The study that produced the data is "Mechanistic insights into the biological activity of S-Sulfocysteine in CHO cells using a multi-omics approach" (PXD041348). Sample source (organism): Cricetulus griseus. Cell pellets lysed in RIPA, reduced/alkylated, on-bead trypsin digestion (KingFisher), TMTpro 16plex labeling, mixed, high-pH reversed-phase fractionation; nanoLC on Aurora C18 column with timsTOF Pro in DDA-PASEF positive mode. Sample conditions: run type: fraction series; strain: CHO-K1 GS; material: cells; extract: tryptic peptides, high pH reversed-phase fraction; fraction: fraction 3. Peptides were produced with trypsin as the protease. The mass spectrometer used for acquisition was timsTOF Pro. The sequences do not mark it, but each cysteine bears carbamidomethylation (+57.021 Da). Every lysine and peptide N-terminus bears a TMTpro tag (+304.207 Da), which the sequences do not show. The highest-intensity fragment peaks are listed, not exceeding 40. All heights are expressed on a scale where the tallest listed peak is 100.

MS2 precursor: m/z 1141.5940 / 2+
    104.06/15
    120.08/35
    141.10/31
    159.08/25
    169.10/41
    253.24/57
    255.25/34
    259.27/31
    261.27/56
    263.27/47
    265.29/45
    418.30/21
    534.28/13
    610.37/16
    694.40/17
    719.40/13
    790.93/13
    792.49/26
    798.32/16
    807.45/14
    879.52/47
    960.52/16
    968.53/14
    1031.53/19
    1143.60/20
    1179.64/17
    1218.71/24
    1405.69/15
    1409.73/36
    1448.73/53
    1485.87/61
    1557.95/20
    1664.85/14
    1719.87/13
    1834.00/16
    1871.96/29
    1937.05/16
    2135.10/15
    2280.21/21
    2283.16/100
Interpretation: LNFLSPELPAVAEFSTNE (moderate, 65%) / something unlisted (very low, 35%)
Measured neutral mass: 2281.173 Da
Fragment matches: 1485.87 (b11), 879.52 (b5), 120.08 (imm. F), 792.49 (b4), 1218.71 (b8), 418.30 (b1), 2135.10 (b17)